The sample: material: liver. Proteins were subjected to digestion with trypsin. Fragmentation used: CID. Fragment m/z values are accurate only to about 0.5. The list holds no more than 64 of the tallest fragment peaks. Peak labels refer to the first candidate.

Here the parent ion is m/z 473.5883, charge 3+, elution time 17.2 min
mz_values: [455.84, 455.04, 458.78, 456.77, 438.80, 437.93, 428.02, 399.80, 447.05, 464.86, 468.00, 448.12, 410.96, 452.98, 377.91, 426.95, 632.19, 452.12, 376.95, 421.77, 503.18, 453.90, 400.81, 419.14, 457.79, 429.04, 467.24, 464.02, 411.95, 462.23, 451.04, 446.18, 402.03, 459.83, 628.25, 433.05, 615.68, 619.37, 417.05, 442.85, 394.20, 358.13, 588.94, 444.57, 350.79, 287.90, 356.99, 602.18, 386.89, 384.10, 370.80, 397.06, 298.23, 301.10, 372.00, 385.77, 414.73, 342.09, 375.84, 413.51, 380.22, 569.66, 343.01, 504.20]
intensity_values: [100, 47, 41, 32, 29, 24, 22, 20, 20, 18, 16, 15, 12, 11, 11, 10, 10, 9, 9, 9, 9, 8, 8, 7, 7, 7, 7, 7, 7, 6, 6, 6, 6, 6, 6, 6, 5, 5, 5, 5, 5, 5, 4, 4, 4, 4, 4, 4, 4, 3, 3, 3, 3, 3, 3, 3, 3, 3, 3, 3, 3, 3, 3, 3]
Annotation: 503.18: y4 | 632.19: y5 +E | 464.86: y8 2+ +KPA | 619.37: b4 | 458.78: b7 2+ +PAE | 504.20: y4 isotope
Peptide call: [+57.0215]-YNRKPAETNLR (prob. 45%); alternatively YNRK[+57.0215]PAETNLR (prob. 25%)